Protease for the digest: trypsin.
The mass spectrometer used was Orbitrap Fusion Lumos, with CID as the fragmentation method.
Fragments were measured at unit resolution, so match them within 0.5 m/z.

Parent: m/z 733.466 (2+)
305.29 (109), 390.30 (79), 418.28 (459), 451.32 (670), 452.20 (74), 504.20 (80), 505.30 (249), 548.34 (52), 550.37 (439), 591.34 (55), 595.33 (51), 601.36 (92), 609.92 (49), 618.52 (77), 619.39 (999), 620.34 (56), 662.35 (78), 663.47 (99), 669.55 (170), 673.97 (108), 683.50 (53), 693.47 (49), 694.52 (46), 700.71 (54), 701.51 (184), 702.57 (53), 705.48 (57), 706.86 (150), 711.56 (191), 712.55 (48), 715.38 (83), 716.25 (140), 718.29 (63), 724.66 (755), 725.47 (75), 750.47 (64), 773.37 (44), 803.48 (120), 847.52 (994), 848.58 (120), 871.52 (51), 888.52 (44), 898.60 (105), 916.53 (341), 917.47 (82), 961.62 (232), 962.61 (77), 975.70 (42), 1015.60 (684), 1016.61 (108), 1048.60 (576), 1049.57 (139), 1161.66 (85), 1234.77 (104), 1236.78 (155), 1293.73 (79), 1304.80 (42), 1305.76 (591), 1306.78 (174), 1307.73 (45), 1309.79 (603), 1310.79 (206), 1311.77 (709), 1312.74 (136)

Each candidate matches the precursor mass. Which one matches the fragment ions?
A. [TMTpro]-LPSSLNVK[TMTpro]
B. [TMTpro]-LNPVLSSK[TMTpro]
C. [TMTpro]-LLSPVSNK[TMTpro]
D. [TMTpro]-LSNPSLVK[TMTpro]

D fits best.

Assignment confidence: secure, 99%
Peak labels:
| m/z | ion |
|---|---|
| 451.32 | y1 +K[TMTpro] |
| 550.37 | y2 +V |
| 663.47 | y3 +L |
| 750.47 | y4 +S |
| 847.52 | y5 +P |
| 961.62 | y6 +N |
| 1048.60 | y7 +S |
| 418.28 | b1 +[TMTpro]-L |
| 505.30 | b2 +S |
| 619.39 | b3 +N |
| 803.48 | b5 +PS |
| 916.53 | b6 +L |
| 1015.60 | b7 +V |
| 601.36 | b3-H2O |
| 898.60 | b6-H2O |
| 390.30 | a1 |
| 591.34 | a3 |
| 888.52 | a6 |
| 724.66 | precursor-H2O^2+ |
| 452.20 | y1 iso1 |
| 620.34 | b3 iso1 |
| 848.58 | y5 iso1 |
| 917.47 | b6 iso1 |
| 962.61 | y6 iso1 |
| 1016.61 | b7 iso1 |
| 1049.57 | y7 iso1 |